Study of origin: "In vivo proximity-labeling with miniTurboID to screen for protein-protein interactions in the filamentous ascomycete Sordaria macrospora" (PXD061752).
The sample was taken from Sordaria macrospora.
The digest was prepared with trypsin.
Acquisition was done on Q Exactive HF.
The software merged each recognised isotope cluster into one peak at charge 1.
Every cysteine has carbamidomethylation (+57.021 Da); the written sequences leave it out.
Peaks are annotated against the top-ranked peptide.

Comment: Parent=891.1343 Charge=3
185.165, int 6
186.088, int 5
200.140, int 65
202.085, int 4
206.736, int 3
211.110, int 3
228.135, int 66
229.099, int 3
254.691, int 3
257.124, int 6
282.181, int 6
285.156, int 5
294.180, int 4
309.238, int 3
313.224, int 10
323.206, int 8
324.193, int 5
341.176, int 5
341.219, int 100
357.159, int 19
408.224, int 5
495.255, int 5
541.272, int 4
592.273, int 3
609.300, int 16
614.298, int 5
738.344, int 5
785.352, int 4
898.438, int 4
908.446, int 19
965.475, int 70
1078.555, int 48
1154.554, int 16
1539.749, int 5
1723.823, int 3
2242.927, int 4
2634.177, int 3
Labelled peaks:
| m/z | ion |
|---|---|
| 186.088 | internal-AN |
| 200.140 | a2 |
| 202.085 | internal-NS |
| 211.110 | b2-NH3 |
| 228.135 | b2 |
| 229.099 | internal-PM |
| 257.124 | internal-ANA |
| 285.156 | internal-IGN |
| 294.180 | y2 |
| 313.224 | a3 |
| 323.206 | b3-H2O |
| 324.193 | b3-NH3 |
| 341.219 | b3 |
| 357.159 | internal-PMQ |
| 408.224 | y3 |
| 495.255 | y4 |
| 592.273 | y5-NH3 |
| 609.300 | y5 |
| 614.298 | internal-PMQSGI |
| 738.344 | y6 |
| 908.446 | y8 |
| 965.475 | y9 |
| 1078.555 | y10 |
Possible identities: {"NLLPMQSGIGNIANAVIGGLENSNFK": "90%"}
Calculated monoisotopic mass: 2670.3799 Da
Error: +0.4 ppm
Explained intensity: 87%
Cleavages seen: 10 of 25
Source protein: Acetyl-CoA hydrolase (SMACR_09176, A0A8S8ZFY2)
Measured neutral mass: 2670.381 Da
Order taken from the database: N1-L2, P4-V16, G19-L20, F25-K26